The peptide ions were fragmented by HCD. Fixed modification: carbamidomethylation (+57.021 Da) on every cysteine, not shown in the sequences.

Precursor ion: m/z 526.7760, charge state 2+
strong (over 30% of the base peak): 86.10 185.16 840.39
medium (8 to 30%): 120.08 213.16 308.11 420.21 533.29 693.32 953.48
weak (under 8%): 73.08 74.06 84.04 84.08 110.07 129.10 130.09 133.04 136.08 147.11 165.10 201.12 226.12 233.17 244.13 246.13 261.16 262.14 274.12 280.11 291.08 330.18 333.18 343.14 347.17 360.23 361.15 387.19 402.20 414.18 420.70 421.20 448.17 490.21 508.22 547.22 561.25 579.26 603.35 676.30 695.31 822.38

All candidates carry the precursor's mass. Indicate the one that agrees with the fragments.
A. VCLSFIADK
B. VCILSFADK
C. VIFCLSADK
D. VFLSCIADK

Answer: C

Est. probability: 0.99
Fragment assignments: 84.08 = imm K-NH3; 86.10 = imm L/I; 120.08 = imm F; 129.10 = y1-H2O; 130.09 = y1-NH3; 133.04 = imm C(cam); 147.11 = y1; 185.16 = a2; 201.12 = int. LS; 213.16 = b2; 233.17 = int. IF-CO; 244.13 = y2-H2O; 246.13 = int. CL-CO; 261.16 = int. IF; 262.14 = y2; 274.12 = int. CL; 280.11 = int. FC-CO; 308.11 = int. FC; 333.18 = y3; 343.14 = int. CLS-H2O; 347.17 = y6^2+; 360.23 = b3; 361.15 = int. CLS; 387.19 = int. LSAD; 402.20 = y4-H2O; 420.21 = y4; 420.70 = y7^2+; 508.22 = int. FCLS; 533.29 = y5; 676.30 = y6-NH3; 693.32 = y6; 822.38 = y7-H2O; 840.39 = y7; 953.48 = y8